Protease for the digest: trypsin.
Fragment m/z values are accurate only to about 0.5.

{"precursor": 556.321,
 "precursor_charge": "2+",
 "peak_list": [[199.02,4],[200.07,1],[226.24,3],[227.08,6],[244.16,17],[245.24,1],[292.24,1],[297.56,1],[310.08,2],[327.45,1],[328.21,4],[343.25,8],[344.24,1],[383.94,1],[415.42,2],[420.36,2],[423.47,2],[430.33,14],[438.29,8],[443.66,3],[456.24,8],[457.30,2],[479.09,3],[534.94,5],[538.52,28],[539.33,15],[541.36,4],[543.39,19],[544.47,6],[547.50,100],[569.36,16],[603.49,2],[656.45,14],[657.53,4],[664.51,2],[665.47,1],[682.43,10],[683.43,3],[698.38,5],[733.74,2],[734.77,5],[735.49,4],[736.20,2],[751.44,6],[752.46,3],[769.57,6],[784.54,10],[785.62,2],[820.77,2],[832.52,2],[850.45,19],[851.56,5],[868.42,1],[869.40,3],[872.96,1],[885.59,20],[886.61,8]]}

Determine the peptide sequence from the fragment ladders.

The neutral mass calculated from the precursor m/z 556.321 and charge 2+ is 1110.627 Da.

y ions in order from the C-terminus, measured from water plus a proton (19.018):
y2 244.16: +225.14 = maybe K/Q + P; order not shown
y3 343.25: +99.09 = V
y4 430.33: +87.08 = S
y5 543.39: +113.06 = L/I
y6 656.45: +113.06 = L/I
y7 784.54: +128.09 = K/Q
y8 885.59: +101.05 = T
Remaining mass between the last y ion and MH+: 226.04 = maybe E + P, or L/I + L/I; order not shown

b ladder from the N-terminus, baseline proton = 1.007:
b(n) 328.21: +327.20 = a stretch that the mass alone does not identify
b(n) 456.24: +128.03 = K/Q
b(n) 569.36: +113.12 = L/I
b(n) 682.43: +113.07 = L/I
b(n) 769.57: +87.14 = S
Gap from the last b ion to MH+ - H2O: 324.05 = a stretch that the mass alone does not identify

Combined: [gap 226.04]T(K/Q)LLSV[gap 225.14]. These steps give only the mass of each gap. Mass does not tell L from I, so L stands for either.

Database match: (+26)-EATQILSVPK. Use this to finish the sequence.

226.04: (+26)-EA, 226.095 by calculation
225.14: PK, 225.148 by calculation
Whole peptide: calculated 1110.628 Da, measured 1110.627.

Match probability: 0.85
Peak assignments:
ion	m/z
y2-18	226.24
y2	244.16
b3	328.21
y3	343.25
y4	430.33
b4-18	438.29
b4	456.24
b4 M+1	457.30
a5	541.36
y5	543.39
y5 M+1	544.47
prec-18^2+	547.50
b5	569.36
y6	656.45
y6 M+1	657.53
b6-18	664.51
b6	682.43
b6 M+1	683.43
b7-18	751.44
b7	769.57
y7	784.54
y7 M+1	785.62
b8-18	850.45
y8	885.59
y8 M+1	886.61